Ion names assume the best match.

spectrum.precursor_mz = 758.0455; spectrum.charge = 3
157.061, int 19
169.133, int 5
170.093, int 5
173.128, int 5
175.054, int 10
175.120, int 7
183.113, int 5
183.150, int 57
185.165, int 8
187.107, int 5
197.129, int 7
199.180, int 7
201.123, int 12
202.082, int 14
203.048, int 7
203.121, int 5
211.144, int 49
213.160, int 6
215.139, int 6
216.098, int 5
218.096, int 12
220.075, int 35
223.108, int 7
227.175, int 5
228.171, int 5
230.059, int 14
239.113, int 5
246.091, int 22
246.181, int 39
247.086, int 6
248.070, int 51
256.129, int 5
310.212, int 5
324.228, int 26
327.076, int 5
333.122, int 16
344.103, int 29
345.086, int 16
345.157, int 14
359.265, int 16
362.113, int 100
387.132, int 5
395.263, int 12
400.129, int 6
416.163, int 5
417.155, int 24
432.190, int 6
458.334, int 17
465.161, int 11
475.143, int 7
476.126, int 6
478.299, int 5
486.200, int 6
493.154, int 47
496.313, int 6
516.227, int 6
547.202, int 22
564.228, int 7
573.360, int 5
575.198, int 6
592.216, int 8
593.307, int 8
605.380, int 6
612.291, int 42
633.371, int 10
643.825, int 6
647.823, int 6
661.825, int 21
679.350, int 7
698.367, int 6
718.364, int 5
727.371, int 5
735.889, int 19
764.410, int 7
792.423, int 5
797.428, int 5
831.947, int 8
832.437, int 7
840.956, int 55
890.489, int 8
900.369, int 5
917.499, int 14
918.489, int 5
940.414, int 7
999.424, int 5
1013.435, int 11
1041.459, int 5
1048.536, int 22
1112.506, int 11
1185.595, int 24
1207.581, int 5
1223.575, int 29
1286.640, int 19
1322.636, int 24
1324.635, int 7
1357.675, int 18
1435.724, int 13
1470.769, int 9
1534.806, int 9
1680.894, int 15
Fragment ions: 246.181: y2, 359.265: y3, 458.334: y4, 573.360: y5, 917.499: y8, 1048.536: y9, 1185.595: y10, 593.307: y10++, 1286.640: y11, 643.825: y11++, 1357.675: y12, 679.350: y12++, 1470.769: y13, 735.889: y13++, 792.423: y14++, 1680.894: y15, 840.956: y15++, 890.489: y16++, 248.070: b2, 362.113: b3, 493.154: b4, 592.216: b5, 228.171: y2-H2O, 727.371: y13-NH3++, 831.947: y15-H2O++, 832.437: y15-NH3++, 230.059: b2-H2O, 344.103: b3-H2O, 345.086: b3-NH3, 475.143: b4-H2O, 476.126: b4-NH3, 575.198: b5-NH3, 220.075: a2, 465.161: a4, 564.228: a5, 169.133: internal VP-CO, 183.150: internal PI-CO, 185.165: internal VL-CO, 197.129: internal VP, 199.180: internal IL-CO, 202.082: internal SN, 211.144: internal PI, 213.160: internal VL, 216.098: internal NT, 218.096: internal NM-CO, 227.175: internal IL, 239.113: internal TH, 246.091: internal NM, 310.212: internal VPI, 324.228: internal PIL, 333.122: internal SNM, 345.157: internal NMV, 395.263: internal PILA, 432.190: internal SNMV, 496.313: internal PILAT, 633.371: internal PILATH
Candidate: C[+57.0215]SNMVPILATHMNTEDVLVK (confidence 0.99)
Modified residues: carbamidomethylation on C1; Theoretical neutral mass: 2271.1061 Da; Precursor mass error: +3.7 ppm; Explained intensity: 70%; Backbone bonds with an ion: 15 of 19; Protein match: CYtochrome P450 family (cyp-14a5, Q27531); Neutral mass: 2271.115 Da

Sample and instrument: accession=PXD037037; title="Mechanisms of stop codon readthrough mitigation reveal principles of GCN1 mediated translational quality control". Species listed for the study: Caenorhabditis elegans and Homo sapiens. Protease used: trypsin. MS/MS on Q Exactive HF, fragmentation by HCD.